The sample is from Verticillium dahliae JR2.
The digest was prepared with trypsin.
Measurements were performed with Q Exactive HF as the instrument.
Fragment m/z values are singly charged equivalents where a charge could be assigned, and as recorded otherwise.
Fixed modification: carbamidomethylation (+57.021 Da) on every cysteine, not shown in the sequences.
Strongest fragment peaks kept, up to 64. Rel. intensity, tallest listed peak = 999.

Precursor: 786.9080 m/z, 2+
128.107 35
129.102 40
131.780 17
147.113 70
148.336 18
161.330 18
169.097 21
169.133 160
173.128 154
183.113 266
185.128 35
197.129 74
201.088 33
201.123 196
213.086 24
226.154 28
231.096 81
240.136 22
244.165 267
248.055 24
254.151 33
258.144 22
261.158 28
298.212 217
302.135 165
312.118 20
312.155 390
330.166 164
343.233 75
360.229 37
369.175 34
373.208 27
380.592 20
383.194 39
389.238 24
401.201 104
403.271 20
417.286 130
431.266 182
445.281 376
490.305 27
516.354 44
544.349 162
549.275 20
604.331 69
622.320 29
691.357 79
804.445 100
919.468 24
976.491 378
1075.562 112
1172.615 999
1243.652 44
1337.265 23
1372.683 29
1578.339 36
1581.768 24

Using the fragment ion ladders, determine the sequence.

The precursor has m/z 786.9080 and charge 2+, which gives a neutral mass of 1571.801 Da.

y ladder (C-terminus first), start = water + proton (19.018):
y1 147.113: +128.095 = K
y3 389.238: +242.125 = a gap (could be E + L/I, or K + N, in either order)
y5 604.331: +215.093 = a gap (could be N + T, or Q + S, in either order)
y6 691.357: +87.026 = S
y7 804.445: +113.088 = L/I
y8 919.468: +115.023 = D
y9 976.491: +57.023 = G
y10 1075.562: +99.071 = V
y11 1172.615: +97.053 = P
y12 1243.652: +71.037 = A
y13 1372.683: +129.031 = E
Gap between the last y ion and the whole peptide (MH+): 200.13 = a gap (could be L/I + S, or T + V, in either order)

Stepping through the b ions from the N-terminus, beginning from a proton (1.007):
b2 201.123: +200.116 = a gap (could be L/I + S, or T + V, in either order)
b3 330.166: +129.043 = E
b4 401.201: +71.035 = A

These steps get as far as [200.116 Da]EAPVGDLS[215.093 Da][242.125 Da]K, leaving the gaps open. L is written for L/I.

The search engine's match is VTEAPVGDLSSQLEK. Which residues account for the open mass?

- VT: calculated 200.116, observed 200.116
- SQ: calculated 215.091, observed 215.093
- LE: calculated 242.127, observed 242.125
Total: 1571.804 Da calculated, 1571.801 Da from the precursor.

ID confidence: 0.99
Peaks accounted for:
m/z 129.102: y1-H2O+
m/z 147.113: y1+
m/z 169.097: internal AP
m/z 169.133: internal PV-CO
m/z 173.128: a2+
m/z 183.113: b2-H2O+
m/z 197.129: internal PV
m/z 201.088: internal EA
m/z 201.123: b2+
m/z 213.086: internal TE-H2O
m/z 231.096: internal TE
m/z 254.151: internal PVG
m/z 258.144: y2-H2O+
m/z 302.135: internal TEA
m/z 312.155: b3-H2O+
m/z 330.166: b3+
m/z 369.175: internal PVGD
m/z 373.208: a4+
m/z 383.194: b4-H2O+
m/z 389.238: y3+
m/z 401.201: b4+
m/z 604.331: y5+
m/z 622.320: y12++
m/z 691.357: y6+
m/z 804.445: y7+
m/z 919.468: y8+
m/z 976.491: y9+
m/z 1075.562: y10+
m/z 1172.615: y11+
m/z 1243.652: y12+
m/z 1372.683: y13+